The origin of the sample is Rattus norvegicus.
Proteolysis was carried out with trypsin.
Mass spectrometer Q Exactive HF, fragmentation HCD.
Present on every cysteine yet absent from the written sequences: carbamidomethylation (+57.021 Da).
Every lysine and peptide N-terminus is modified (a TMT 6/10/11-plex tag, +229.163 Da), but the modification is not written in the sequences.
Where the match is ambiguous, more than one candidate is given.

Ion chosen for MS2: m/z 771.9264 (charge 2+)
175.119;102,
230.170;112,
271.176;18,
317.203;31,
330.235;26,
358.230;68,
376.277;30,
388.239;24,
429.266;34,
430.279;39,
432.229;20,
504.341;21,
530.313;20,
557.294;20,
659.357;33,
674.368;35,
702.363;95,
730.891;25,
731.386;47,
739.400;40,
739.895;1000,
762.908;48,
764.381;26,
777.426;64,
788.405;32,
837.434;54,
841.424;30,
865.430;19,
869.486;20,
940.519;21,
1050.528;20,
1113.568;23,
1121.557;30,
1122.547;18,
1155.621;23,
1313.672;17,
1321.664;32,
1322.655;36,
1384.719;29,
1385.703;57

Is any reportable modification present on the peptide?
No, none.

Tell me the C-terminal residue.
It is arginine (R).

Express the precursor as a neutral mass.
Taking the proton mass 1.00728 off the m/z and then multiplying by 2 gives 1541.838 Da.

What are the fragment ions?
175.119 = y1+, 230.170 = cleaved tag, 271.176 = y2-NH3+, 317.203 = b1+, 388.239 = b2+, 430.279 = y4+, 674.368 = b6+, 731.386 = b7+, 788.405 = b8+, 869.486 = y9+, 940.519 = y10+, 1113.568 = b11+, 1155.621 = y13+

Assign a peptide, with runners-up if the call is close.
SAGSAAGGPVEAAIR (99%)

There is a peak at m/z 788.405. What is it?
Ion: b8+. m/z: 788.405. Corresponds to the first 8 residues (SAGSAAGG), charge 1+.